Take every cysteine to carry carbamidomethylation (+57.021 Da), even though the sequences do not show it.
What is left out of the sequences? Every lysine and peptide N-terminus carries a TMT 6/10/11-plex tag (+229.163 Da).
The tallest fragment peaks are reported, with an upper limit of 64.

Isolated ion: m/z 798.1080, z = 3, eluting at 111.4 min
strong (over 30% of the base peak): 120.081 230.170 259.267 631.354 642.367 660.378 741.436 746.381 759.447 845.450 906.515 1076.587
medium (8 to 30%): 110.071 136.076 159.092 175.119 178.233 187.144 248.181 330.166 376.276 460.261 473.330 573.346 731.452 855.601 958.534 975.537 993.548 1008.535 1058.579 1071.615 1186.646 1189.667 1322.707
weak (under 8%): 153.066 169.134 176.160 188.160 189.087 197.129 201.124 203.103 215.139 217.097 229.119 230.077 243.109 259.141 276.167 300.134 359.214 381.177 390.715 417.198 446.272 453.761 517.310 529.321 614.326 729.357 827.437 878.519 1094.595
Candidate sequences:
* ETLSVFSTIDILVNNAGITR (confidence 90%)
Mods: only the fixed ones
Formula: C103[13C]4H179N26[15N]O34
Error: -8.0 ppm
Intensity explained: 61%
Bond coverage: 14 of 19
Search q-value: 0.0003
Protein's organism: Bacillus subtilis
Measured neutral mass: 2391.302 Da
Order not shown by the fragments: I9-D10, I11-N14, G17-I18
Assigned peaks: 759.447 (b5); 631.354 (y6); 660.378 (b4); 120.081 (Imm-F); 906.515 (b6); 741.436 (b5-H2O); 230.170 (intact tag); 1076.587 (b8-H2O); 642.367 (b4-H2O); 975.537 (b7-H2O); 958.534 (y18-NH3++); 1322.707 (b10); 993.548 (b7); 573.346 (b3); 175.119 (y1); 731.452 (a5); 1189.667 (b9-H2O); 460.261 (b2); 187.144 (internal TL-CO); 330.166 (internal TID); 276.167 (y2); 259.141 (y2-NH3); 201.124 (internal LS); 614.326 (y6-NH3); 1094.595 (b8); 229.119 (internal ID); 517.310 (y5); 359.214 (b1); 878.519 (a6); 827.437 (y8-NH3); 215.139 (internal TL); 417.198 (internal STID); 446.272 (y4); 197.129 (internal TL-H2O); 243.109 (internal NAG); 189.087 (internal ST)

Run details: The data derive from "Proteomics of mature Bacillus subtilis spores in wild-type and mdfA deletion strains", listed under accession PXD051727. In terms of species, the sample is from Bacillus subtilis PY79. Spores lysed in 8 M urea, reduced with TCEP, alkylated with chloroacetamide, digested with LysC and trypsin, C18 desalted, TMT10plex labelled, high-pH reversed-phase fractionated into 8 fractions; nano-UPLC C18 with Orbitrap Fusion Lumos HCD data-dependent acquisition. Recorded for this sample: strain: PY79; material: mature spores; extract: high pH reversed-phase peptide fraction; fraction: 5. The enzyme used for digestion was trypsin.